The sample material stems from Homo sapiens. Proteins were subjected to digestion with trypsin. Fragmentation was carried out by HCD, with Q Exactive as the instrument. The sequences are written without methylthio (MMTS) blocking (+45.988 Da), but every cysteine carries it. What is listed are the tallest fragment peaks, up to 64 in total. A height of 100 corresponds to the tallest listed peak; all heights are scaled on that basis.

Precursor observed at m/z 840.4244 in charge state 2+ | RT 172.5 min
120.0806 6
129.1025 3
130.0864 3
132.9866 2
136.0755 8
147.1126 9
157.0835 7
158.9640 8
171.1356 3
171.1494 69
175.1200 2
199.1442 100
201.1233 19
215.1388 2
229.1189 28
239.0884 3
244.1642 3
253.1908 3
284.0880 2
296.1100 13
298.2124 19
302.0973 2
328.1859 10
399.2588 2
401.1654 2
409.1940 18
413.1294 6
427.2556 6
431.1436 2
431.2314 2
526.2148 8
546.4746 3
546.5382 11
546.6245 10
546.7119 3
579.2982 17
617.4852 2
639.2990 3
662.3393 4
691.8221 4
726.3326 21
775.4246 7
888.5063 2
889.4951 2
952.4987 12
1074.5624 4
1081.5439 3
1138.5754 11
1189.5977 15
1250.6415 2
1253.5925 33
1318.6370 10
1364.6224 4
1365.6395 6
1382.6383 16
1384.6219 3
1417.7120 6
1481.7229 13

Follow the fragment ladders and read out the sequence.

Precursor neutral mass is 1678.834 Da (m/z 840.4244, charge state 2+).

The y ions, taken from the C-terminus, build up from water plus a proton (19.018):
y1 147.1126: +128.0948 = K
y2 296.1100: +148.9974 = C(+45.99)
y3 409.1940: +113.0840 = L/I
y5 579.2982: +170.1042 = possibly A + V, or G + L/I (order not shown)
y6 726.3326: +147.0344 = M(+15.99)
y8 952.4987: +226.1661 = maybe L/I + L/I
y9 1081.5439: +129.0452 = E
y10 1138.5754: +57.0315 = G
y11 1253.5925: +115.0171 = maybe D
y12 1382.6383: +129.0458 = E
Going from the last y ion to the whole peptide (MH+): 297.20 = an open gap

Stepping through the b ions from the N-terminus, beginning from a proton (1.007):
b2 199.1442: +198.1369 = maybe V + V
b3 298.2124: +99.0682 = V
b4 427.2556: +129.0432 = E

What the steps support is <198.1369>VE<115.0171>GE<226.1661>M[Oxidation]<170.1042>LCK; they leave the rest open. Any L could be I.

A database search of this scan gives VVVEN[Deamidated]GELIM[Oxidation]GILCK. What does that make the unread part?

The gap of 198.1369 is VV, calculated 198.137.
The gap of 115.0171 is N[Deamidated], calculated 115.027.
The gap of 226.1661 is LI, calculated 226.168.
The gap of 170.1042 is GI, calculated 170.106.
The peptide's calculated mass is 1678.834 Da.

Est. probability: 99%
Peaks accounted for: 199.14 is b2; 171.15 is a2; 1253.59 is y11; 229.12 is internal VE; 726.33 is y6; 201.12 is internal VE-CO; 298.21 is b3; 409.19 is y3; 579.30 is y5; 1382.64 is y12; 1189.60 is y11-CH4SO; 296.11 is y2; 952.50 is y8; 1138.58 is y10; 328.19 is internal VVE; 1318.64 is y12-CH4SO; 147.11 is y1; 775.42 is y7-CH4SO; 427.26 is b4; 1417.71 is y13-CH4SO; 1364.62 is y12-H2O; 1074.56 is y10-CH4SO; 691.82 is y12 2+; 662.34 is y6-CH4SO; 130.09 is y1-NH3; 129.10 is y1-H2O; 1081.54 is y9; 401.17 is internal VEN[Deamidated]G; 431.23 is internal LIM[Oxidation]G; 888.51 is y8-CH4SO; 284.09 is internal EN[Deamidated]G-H2O; 399.26 is a4; 302.10 is internal EN[Deamidated]G; 431.14 is internal EN[Deamidated]GE